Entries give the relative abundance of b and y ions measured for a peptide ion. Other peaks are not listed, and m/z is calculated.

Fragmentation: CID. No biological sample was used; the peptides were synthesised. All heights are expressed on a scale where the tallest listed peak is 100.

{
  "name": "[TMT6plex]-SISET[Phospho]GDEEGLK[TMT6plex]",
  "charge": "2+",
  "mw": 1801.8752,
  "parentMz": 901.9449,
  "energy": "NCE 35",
  "peakList": [[317.202, 2, "b1+"], [376.276, 30, "y1+"], [430.286, 5, "b2+"], [460.250, 1, "y6++"], [489.360, 4, "y2+"], [517.318, 2, "b3+"], [546.381, 34, "y3+"], [646.361, 5, "b4+"], [675.424, 18, "y4+"], [687.305, 2, "y10++"], [743.847, 3, "y11++"], [804.466, 100, "y5+"], [827.375, 17, "b5+"], [884.396, 38, "b6+"], [919.493, 12, "y6+"], [976.515, 57, "y7+"], [999.423, 46, "b7+"], [1128.466, 8, "b8+"], [1157.529, 1, "y8+"], [1257.509, 14, "b9+"], [1314.530, 4, "b10+"], [1373.604, 4, "y10+"], [1427.614, 11, "b11+"]]
}

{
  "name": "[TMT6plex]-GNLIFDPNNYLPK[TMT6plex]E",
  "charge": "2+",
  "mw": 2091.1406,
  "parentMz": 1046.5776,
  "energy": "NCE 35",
  "peakList": [[401.235, 5, "b2+"], [505.318, 1, "y2+"], [514.319, 8, "b3+"], [602.371, 38, "y3+"], [627.403, 13, "b4+"], [715.455, 14, "y4+"], [733.380, 2, "y10++"], [774.471, 12, "b5+"], [789.922, 3, "y11++"], [846.464, 2, "y12++"], [878.518, 7, "y5+"], [889.498, 100, "b6+"], [903.485, 2, "y13++"], [973.051, 36, "b13++"], [986.551, 5, "b7+"], [992.561, 6, "y6+"], [1100.594, 2, "b8+"], [1106.604, 1, "y7+"], [1203.657, 77, "y8+"], [1214.637, 2, "b9+"], [1318.684, 6, "y9+"], [1377.700, 7, "b10+"], [1465.752, 6, "y10+"], [1490.784, 16, "b11+"], [1578.837, 2, "y11+"]]
}

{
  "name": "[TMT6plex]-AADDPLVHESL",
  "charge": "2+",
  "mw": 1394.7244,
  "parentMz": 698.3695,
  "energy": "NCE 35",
  "peakList": [[301.207, 1, "b1+"], [485.235, 32, "y4+"], [487.271, 14, "b3+"], [524.785, 41, "b8++"], [548.269, 2, "y10++"], [584.304, 10, "y5+"], [589.306, 94, "b9++"], [602.298, 81, "b4+"], [632.822, 100, "b10++"], [794.441, 44, "y7+"], [812.435, 16, "b6+"], [909.468, 7, "y8+"], [911.504, 66, "b7+"], [1048.562, 3, "b8+"]]
}

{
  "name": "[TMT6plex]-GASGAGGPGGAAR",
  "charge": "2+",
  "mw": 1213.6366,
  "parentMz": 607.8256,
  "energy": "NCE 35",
  "peakList": [[175.119, 10, "y1+"], [246.156, 1, "y2+"], [287.192, 32, "b1+"], [317.193, 3, "y3+"], [357.188, 9, "y9++"], [358.229, 37, "b2+"], [374.215, 6, "y4+"], [429.215, 2, "y11++"], [431.236, 7, "y5+"], [445.261, 40, "b3+"], [464.733, 3, "y12++"], [502.282, 26, "b4+"], [528.289, 46, "y6+"], [573.319, 52, "b5+"], [585.310, 85, "y7+"], [630.341, 40, "b6+"], [642.332, 39, "y8+"], [687.362, 100, "b7+"], [713.369, 27, "y9+"], [770.390, 47, "y10+"], [784.415, 6, "b8+"], [841.437, 21, "b9+"], [857.422, 55, "y11+"], [898.458, 26, "b10+"], [928.460, 30, "y12+"], [969.495, 53, "b11+"], [1040.532, 68, "b12+"]]
}